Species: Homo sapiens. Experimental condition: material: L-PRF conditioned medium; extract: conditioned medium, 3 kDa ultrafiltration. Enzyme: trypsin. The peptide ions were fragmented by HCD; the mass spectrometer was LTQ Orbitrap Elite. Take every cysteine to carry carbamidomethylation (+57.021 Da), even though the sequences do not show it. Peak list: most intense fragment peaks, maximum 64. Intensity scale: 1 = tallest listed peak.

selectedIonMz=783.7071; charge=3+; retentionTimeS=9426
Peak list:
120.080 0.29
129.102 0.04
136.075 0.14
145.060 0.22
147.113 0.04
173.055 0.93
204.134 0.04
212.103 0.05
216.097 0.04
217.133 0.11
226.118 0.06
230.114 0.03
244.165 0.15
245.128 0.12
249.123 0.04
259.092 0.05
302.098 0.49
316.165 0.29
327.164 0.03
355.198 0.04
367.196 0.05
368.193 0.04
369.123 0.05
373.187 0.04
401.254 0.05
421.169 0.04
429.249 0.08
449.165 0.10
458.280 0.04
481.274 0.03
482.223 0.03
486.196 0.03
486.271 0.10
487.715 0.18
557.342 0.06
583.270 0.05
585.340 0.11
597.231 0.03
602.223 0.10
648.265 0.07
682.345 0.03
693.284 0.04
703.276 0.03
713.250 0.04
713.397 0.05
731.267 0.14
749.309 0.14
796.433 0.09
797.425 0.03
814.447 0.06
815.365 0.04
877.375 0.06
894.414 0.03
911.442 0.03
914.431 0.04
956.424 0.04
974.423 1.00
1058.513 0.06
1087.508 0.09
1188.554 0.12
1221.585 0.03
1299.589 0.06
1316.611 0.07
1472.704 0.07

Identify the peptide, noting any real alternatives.
* [+43.0058]-EEFPFALGVQTLPQTCDEPK 90%

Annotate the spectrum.
  120.080 imm(F)
  129.102 y1-H2O
  145.060 a1
  147.113 y1
  173.055 b1
  212.103 int. QT-H2O
  217.133 int. FP-CO
  226.118 int. PQ
  230.114 int. QT
  244.165 y2
  245.128 int. FP
  302.098 b2
  316.165 int. PFA
  327.164 int. PQT
  355.198 y3-H2O
  421.169 a3
  429.249 int. PFAL
  449.165 b3
  486.271 int. PFALG
  487.715 y8²⁺
  585.340 int. PFALGV
  602.223 int. PQTCD
  648.265 y5
  693.284 b5
  731.267 int. PQTCDE
  749.309 y6
  877.375 y7
  974.423 y8
  1087.508 y9
  1188.554 y10
  1299.589 y11-NH3
  1316.611 y11
  1472.704 y13

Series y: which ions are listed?
y1, y2, y5, y6, y7, y8, y9, y10, y11 and y13.